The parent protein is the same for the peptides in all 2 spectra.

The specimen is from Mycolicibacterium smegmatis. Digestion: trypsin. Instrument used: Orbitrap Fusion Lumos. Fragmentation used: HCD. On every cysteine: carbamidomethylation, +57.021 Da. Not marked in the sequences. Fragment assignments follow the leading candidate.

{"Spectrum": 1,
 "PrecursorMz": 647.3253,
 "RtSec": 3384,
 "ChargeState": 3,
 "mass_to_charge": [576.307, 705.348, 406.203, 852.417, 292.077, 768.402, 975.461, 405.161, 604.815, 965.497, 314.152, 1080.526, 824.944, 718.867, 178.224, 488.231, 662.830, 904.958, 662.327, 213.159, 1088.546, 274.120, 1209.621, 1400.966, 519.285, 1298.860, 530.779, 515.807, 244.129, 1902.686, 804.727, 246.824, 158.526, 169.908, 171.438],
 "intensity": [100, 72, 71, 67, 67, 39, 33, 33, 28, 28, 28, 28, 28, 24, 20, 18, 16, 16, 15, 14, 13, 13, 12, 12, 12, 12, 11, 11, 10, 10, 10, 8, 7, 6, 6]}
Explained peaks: [(213.159, "int LV"), (244.129, "int DK"), (274.120, "int CL"), (292.077, "b2"), (405.161, "b3"), (406.203, "y4"), (488.231, "b8^2"), (519.285, "y5"), (576.307, "y6"), (604.815, "y11^2"), (662.327, "y12^2"), (662.830, "y12^2 M+1"), (705.348, "y7"), (718.867, "y13^2"), (768.402, "y14^2"), (824.944, "y15^2"), (852.417, "y8"), (904.958, "y16^2"), (965.497, "y9"), (975.461, "b8"), (1080.526, "y10"), (1088.546, "b9")]
Top hit: MCLVLDKDIFEGISSGR 0.99

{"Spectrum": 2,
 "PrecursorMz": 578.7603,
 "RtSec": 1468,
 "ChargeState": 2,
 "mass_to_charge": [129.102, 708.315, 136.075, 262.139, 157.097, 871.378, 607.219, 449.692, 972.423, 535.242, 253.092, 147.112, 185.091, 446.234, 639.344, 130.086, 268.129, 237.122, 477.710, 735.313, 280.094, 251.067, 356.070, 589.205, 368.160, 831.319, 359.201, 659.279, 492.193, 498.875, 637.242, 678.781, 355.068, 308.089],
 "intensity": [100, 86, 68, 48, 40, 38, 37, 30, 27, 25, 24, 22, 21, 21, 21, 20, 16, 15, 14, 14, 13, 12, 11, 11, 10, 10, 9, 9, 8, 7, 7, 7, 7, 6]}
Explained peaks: [(136.075, "Imm-Y"), (157.097, "a2"), (185.091, "b2"), (268.129, "b3-H2O"), (359.201, "y3"), (446.234, "y4"), (477.710, "y8-H2O^2"), (535.242, "y9^2"), (708.315, "y6"), (871.378, "y7"), (972.423, "y8")]
Top hit: SPTYMMSSPR 0.99

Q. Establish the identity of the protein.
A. Flavin-binding monooxygenase (MSMEI_1992, I7FI54).

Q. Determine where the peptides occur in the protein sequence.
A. SPTYMMSSPR (214-223), MCLVLDKDIFEGISSGR (299-315).

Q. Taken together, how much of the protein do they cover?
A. 5%, that is 27 of 519 residues.